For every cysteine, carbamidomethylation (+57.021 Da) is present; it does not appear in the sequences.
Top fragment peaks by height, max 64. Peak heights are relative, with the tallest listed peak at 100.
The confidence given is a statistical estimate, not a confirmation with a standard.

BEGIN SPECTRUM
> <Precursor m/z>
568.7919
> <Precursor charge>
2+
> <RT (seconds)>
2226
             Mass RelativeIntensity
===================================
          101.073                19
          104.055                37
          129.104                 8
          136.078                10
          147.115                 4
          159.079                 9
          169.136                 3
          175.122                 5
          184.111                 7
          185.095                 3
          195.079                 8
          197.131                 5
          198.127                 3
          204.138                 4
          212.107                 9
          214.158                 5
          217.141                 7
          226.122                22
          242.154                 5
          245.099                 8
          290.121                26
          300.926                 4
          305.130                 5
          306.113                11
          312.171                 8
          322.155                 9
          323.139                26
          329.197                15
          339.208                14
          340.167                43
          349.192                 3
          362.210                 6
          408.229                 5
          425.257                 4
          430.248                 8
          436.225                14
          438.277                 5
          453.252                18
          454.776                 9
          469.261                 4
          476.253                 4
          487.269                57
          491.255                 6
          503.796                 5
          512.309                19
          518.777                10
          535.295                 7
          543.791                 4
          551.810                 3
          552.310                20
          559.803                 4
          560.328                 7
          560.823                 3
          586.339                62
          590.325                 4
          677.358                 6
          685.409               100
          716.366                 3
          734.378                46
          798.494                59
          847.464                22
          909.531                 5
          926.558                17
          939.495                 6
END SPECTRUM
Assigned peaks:
147.115	y(1) +K
362.210	y(3) +NT
491.255	y(4) +E
590.325	y(5) +V
677.358	y(6) +S
734.378	y(7) +G
847.464	y(8) +L
159.079	b(2) +TG
290.121	b(3) +M
129.104	y(1)-H2O
716.366	y(7)-H2O
104.055	immonium M
Match: TGMLGSVENTK
Confidence in the match: almost certain
Next best: none in contention
Modified residues: none
Elemental formula: C46H81N13O18S
Backbone bonds with an ion: 8 of 10
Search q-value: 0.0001
Measured neutral mass: 1135.569 Da
Residues whose order the peaks leave open: T1-G2, N9-T10
Apparently also in the isolation window: NPQIVVGTPGR, 2+, precursor 569.33. Ions: y(1) 175.122, b(2) 212.107, y(3) 329.197, b(3) 340.167, y(4) 430.248, b(4) 453.252, y(5) 487.269, y(6) 586.339, y(7) 685.409, y(8) 798.494, y(9) 926.558

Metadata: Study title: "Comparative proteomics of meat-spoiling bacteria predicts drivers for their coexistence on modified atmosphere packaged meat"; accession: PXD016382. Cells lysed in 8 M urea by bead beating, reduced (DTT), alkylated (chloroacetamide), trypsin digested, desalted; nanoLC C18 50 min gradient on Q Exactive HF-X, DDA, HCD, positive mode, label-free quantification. Recorded for this sample: material: bacterial cells; medium: meat simulation medium; time: exponential growth phase. Protein cleavage by trypsin. MS/MS on Q Exactive HF-X, fragmentation by HCD.